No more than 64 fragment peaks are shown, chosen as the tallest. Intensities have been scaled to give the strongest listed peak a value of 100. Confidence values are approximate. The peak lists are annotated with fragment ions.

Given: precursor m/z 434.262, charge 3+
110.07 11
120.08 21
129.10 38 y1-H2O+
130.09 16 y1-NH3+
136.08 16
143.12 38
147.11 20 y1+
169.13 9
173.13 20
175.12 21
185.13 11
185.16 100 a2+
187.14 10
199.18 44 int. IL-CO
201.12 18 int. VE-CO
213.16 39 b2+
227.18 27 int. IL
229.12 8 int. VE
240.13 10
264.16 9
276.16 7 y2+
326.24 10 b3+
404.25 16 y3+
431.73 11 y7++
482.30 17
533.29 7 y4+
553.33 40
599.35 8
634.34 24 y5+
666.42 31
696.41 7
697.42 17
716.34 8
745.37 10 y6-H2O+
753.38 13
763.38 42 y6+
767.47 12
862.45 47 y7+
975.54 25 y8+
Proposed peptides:
#1 LVILVETEKEK, 99%
Modified residues: none; Calculated mass: 1299.7650 Da; Matched intensity: 61%; Source protein: Phosphatidylinositol 3,4,5-trisphosphate 5-phosphatase 1 (INPP5D, Q92835); Residues: 357-367; Precursor neutral mass: 1299.764 Da; Residues the ladder does not order: L1-V2

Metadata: Material from Homo sapiens was analysed. Recorded for this sample: clinical group: histologically normal; time: adult; material: B cells; extract: SDS-PAGE gel protein fractionation; method: gel fractionation, LTQ Orbitrap Elite; fraction: 07. Protein cleavage by trypsin. Peptide fragmentation: HCD.